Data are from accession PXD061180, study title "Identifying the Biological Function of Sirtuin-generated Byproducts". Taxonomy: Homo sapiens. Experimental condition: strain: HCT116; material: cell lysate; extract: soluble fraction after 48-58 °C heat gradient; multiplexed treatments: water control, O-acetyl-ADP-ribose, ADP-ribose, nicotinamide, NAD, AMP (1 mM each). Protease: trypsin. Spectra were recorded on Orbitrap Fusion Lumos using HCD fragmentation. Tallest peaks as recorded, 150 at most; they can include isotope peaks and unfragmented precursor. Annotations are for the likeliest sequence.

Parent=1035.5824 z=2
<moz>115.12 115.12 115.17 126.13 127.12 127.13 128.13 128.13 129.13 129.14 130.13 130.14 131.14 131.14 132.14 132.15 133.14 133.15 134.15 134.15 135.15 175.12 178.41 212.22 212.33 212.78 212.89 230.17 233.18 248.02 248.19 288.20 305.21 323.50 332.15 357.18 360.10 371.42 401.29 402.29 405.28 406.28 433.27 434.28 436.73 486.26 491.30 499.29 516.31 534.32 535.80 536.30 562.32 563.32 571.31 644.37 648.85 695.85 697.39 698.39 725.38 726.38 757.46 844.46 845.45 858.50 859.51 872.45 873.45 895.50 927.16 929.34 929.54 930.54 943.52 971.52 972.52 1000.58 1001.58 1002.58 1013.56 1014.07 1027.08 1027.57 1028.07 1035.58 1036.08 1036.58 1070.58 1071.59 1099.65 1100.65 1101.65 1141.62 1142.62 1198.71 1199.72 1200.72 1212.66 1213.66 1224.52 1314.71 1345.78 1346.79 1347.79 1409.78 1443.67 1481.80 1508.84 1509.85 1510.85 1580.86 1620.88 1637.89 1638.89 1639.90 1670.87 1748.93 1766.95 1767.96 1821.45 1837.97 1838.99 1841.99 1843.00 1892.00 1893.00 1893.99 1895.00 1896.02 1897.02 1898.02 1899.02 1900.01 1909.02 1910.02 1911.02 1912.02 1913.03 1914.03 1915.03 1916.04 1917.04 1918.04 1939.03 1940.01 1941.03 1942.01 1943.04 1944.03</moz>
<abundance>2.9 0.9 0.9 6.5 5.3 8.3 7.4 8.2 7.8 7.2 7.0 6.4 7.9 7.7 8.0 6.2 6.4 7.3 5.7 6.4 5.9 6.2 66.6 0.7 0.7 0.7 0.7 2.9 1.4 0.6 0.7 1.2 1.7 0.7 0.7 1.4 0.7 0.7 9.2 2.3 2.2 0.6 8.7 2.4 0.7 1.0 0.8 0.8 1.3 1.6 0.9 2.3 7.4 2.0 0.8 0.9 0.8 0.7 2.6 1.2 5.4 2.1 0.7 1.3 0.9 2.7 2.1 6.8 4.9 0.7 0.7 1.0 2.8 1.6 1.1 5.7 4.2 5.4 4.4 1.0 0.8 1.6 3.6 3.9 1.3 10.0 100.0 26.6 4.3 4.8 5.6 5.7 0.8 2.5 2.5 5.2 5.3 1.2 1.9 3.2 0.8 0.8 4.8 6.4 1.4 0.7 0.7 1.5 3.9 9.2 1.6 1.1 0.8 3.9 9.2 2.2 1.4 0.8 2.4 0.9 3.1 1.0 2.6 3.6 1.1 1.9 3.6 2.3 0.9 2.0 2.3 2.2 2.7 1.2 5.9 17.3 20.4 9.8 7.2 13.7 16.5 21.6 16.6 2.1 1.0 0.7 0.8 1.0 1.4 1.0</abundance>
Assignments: 126.13 (tag reporter), 127.12 (tag reporter), 127.13 (tag reporter), 128.13 (tag reporter), 128.13 (tag reporter), 129.13 (tag reporter), 129.14 (tag reporter), 130.13 (tag reporter), 130.14 (tag reporter), 131.14 (tag reporter), 131.14 (tag reporter), 132.14 (tag reporter), 132.15 (tag reporter), 133.14 (tag reporter), 133.15 (tag reporter), 134.15 (tag reporter), 134.15 (tag reporter), 135.15 (tag reporter), 175.12 (y_1), 288.20 (y_2), 305.21 (intact tag), 357.18 (int LQD), 401.29 (y_3), 402.29 (y_3 iso1), 405.28 (a_1), 406.28 (a_1 iso1), 433.27 (b_1), 434.28 (b_1 iso1), 499.29 (y_4-NH3), 516.31 (y_4), 534.32 (a_2), 562.32 (b_2), 563.32 (b_2 iso1), 644.37 (y_5), 697.39 (a_3), 698.39 (a_3 iso1), 725.38 (b_3), 726.38 (b_3 iso1), 757.46 (y_6), 844.46 (a_4), 845.45 (a_4 iso1), 858.50 (y_7), 859.51 (y_7 iso1), 872.45 (b_4), 873.45 (b_4 iso1), 929.54 (y_8), 930.54 (y_8 iso1), 943.52 (a_5), 971.52 (b_5), 972.52 (b_5 iso1), 1000.58 (y_9), 1001.58 (y_9 iso1), 1002.58 (y_9 iso2), 1027.08 (precursor-NH3(2+)), 1027.57 (precursor-NH3(2+) iso1), 1028.07 (precursor-NH3(2+) iso2), 1035.58 (precursor(2+)), 1070.58 (b_6), 1071.59 (b_6 iso1), 1099.65 (y_10), 1100.65 (y_10 iso1), 1101.65 (y_10 iso2), 1141.62 (b_7), 1142.62 (b_7 iso1), 1198.71 (y_11), 1199.72 (y_11 iso1), 1200.72 (y_11 iso2), 1212.66 (b_8), 1345.78 (y_12), 1346.79 (y_12 iso1), 1347.79 (y_12 iso2), 1508.84 (y_13), 1637.89 (y_14)
Match: [TMTpro]-QEYFVVAATLQDIIR, 0.99
Theoretical neutral mass: 2069.1482 Da
Cleavages seen: 14 of 14
Observed mass: 2069.150 Da